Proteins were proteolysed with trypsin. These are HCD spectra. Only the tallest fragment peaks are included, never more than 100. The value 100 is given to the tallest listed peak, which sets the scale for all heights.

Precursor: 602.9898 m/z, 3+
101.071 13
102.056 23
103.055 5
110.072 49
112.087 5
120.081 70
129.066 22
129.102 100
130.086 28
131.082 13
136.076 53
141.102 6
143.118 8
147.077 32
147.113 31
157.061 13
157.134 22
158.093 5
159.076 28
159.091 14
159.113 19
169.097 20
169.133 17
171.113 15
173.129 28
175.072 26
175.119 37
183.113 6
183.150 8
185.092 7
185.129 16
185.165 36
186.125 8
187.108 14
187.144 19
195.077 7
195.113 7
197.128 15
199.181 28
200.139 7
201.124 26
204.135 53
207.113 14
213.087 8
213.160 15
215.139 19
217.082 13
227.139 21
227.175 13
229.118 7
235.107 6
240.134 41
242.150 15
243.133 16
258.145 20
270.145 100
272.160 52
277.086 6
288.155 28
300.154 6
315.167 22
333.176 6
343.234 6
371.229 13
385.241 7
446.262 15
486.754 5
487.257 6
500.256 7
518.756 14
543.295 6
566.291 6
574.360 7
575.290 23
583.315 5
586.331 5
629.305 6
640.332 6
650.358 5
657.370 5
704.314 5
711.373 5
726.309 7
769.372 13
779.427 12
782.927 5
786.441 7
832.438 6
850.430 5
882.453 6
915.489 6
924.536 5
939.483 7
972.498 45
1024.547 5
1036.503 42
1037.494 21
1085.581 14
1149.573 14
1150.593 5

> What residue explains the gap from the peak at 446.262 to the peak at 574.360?
Spacing 128.098 -> lysine (K), residue mass 128.095.

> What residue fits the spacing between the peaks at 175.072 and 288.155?
Gap: 113.083 | Match: leucine or isoleucine (L/I) | Residue mass: 113.084

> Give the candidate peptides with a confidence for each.
SSLVSALLGEM[Oxidation]EKLEGK
ID confidence: 0.99

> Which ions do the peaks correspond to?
{"270.145": "b3-18", "129.102": "y1-18", "204.135": "y2", "272.160": "SAL internal", "972.498": "y9-64", "1036.503": "y9", "240.134": "VSA-18 internal", "147.077": "a2", "147.113": "y1", "130.086": "y1-17", "288.155": "b3", "175.072": "b2", "102.056": "imm E", "575.290": "y10(2+)", "315.167": "y3-18", "258.145": "VSA internal", "446.262": "y4", "1149.573": "y10", "187.108": "y2-17", "518.756": "y9(2+)", "1085.581": "y10-64", "157.061": "b2-18", "371.229": "EKL internal", "186.125": "y2-18", "574.360": "y5", "786.441": "y7-64", "566.291": "y10-18(2+)", "300.154": "LGE internal", "543.295": "y10-64(2+)", "333.176": "y3", "832.438": "y7-18", "850.430": "y7", "486.754": "y9-64(2+)"}

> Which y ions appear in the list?
y1, y2, y3, y4, y5, y7, y9 and y10.

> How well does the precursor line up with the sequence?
+1.7 ppm, based on a calculated m/z of 602.9888.

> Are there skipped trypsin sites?
1 missed, following K13.

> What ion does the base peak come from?
The identity of the m/z 270.145 peak is b3-18: the first 3 residues (SSL), charge 1+ after loss of water.